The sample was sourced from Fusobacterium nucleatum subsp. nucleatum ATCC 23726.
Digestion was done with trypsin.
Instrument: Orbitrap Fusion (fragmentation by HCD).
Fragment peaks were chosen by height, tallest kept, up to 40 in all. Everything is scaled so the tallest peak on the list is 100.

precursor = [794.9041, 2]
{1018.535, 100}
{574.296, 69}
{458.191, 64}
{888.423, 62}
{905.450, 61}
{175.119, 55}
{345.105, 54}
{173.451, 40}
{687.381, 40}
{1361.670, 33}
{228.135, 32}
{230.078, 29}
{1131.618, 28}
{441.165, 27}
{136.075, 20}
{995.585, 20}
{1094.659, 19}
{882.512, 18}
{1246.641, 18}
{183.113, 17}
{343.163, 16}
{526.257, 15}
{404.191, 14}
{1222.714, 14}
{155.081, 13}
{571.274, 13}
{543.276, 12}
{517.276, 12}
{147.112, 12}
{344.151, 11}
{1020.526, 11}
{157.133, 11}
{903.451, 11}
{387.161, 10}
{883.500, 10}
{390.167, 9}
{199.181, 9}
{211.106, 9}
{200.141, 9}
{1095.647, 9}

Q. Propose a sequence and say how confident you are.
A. INDDIIW[Dioxidation]IGINDR (very likely)

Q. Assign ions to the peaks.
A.
- y1, 175.12
- a2, 200.14
- b2-NH3, 211.11
- b2, 228.14
- internal-ND, 230.08
- b3, 343.16
- internal-NDD, 345.11
- y3-NH3, 387.16
- y3, 404.19
- b4-NH3, 441.17
- b4, 458.19
- y4, 517.28
- a5, 543.28
- b5, 571.27
- y5, 574.30
- y6, 687.38
- y7-NH3, 888.42
- y7, 905.45
- y8, 1018.54
- y9, 1131.62
- y10, 1246.64
- y11, 1361.67

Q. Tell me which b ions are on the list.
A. b2, b3, b4 and b5.